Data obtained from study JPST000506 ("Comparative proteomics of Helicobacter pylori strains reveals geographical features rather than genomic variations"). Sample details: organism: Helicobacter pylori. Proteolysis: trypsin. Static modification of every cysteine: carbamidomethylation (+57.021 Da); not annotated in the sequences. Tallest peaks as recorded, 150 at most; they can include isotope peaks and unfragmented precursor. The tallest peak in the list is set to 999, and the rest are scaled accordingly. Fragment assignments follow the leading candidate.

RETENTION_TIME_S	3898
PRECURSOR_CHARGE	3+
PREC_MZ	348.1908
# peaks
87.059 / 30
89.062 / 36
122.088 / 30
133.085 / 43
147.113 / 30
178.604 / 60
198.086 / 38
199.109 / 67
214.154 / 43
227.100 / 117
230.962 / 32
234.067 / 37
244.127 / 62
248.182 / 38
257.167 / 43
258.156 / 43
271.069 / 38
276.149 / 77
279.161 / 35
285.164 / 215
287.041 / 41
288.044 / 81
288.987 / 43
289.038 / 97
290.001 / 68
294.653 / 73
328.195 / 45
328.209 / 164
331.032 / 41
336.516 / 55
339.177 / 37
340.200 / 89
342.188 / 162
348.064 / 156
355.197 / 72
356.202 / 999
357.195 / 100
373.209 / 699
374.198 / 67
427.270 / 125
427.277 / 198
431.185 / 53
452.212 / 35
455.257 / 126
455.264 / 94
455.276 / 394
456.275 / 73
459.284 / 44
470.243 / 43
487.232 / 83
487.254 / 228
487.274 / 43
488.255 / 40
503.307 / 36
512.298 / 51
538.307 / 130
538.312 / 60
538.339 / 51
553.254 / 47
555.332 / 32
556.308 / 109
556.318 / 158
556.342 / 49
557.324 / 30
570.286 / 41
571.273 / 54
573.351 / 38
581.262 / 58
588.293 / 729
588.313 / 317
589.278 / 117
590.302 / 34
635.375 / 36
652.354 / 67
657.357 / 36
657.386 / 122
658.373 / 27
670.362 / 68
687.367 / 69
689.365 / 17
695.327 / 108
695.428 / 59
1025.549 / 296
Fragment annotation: 147.11 is y1 +K | 373.21 is y3 +PE | 487.25 is y4 +N | 244.13 is y4++ | 588.29 is y5 +T | 294.65 is y5++ | 687.37 is y6 +V | 285.16 is b2 +RQ | 356.20 is b3 +A | 178.60 is b3++ | 455.28 is b4 +V | 556.32 is b5 +T | 670.36 is b6 +N | 355.20 is y3-H2O | 570.29 is y5-H2O | 571.27 is y5-NH3 | 339.18 is b3-NH3 | 538.31 is b5-H2O | 652.35 is b6-H2O | 257.17 is a2 | 328.21 is a3 | 427.28 is a4 | 342.19 is prec-H2O+++ | 456.28 is b4 isotope | 488.26 is y4 isotope | 557.32 is b5 isotope
Candidates:
#1 RQAVTNPEK | confident
Theoretical neutral mass: 1041.5567 Da
Bonds covered: 6 of 8
Taxon: Helicobacter pylori
Observed mass: 1041.551 Da